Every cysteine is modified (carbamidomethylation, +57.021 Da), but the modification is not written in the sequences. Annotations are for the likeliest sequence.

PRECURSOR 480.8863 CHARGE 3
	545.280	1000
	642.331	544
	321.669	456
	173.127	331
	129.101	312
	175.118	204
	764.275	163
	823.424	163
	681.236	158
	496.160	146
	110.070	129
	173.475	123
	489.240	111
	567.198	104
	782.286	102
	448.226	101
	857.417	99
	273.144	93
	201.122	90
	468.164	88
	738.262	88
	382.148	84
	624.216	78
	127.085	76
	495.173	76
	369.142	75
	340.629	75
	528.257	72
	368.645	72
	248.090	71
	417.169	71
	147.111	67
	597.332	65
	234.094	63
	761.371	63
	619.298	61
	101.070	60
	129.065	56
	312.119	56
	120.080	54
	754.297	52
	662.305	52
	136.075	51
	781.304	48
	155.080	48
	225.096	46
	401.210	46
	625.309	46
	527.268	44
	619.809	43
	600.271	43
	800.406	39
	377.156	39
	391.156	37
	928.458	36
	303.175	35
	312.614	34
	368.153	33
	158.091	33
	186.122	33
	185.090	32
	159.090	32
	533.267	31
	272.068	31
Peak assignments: 175.118 y1; 448.226 y3; 545.280 y4; 273.144 y4++; 642.331 y5; 321.669 y5++; 800.406 y7; 857.417 y8; 928.458 y9; 533.267 y10++; 158.091 y1-NH3; 527.268 y4-H2O; 528.257 y4-NH3; 625.309 y5-NH3; 272.068 b2-NH3; 495.173 b4-H2O; 496.160 b4-NH3; 248.090 b4-H2O++; 567.198 b5-NH3; 624.216 b6-NH3; 312.119 b6-H2O++; 312.614 b6-NH3++; 681.236 b7-NH3; 340.629 b7-H2O++; 781.304 b8-H2O; 782.286 b8-NH3; 391.156 b8-H2O++; 101.070 a1; 129.065 internal-AG; 185.090 internal-PS; 225.096 internal-SH; 110.070 imm. H; 159.090 imm. W
Ranked matches:
#1 QCSHAGGTPPSWR 0.99
Molecular formula: C60H89N21O19S
Calculated mass: 1439.6364 Da
Mass error: +0.4 ppm
Explained intensity: 61%
Bonds covered: 8 of 12
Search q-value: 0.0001
Order taken from the database: Q1-S3, G7-T8, S11-W12

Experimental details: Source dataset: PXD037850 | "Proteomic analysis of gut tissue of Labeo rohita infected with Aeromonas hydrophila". This one is from Labeo rohita. Experimental condition: material: intestine tissue; treatment: vehicle (PBS injection); time: 48 hours post infection. The enzyme used for digestion was trypsin. Tandem mass spectra were obtained on Orbitrap Fusion by means of HCD fragmentation.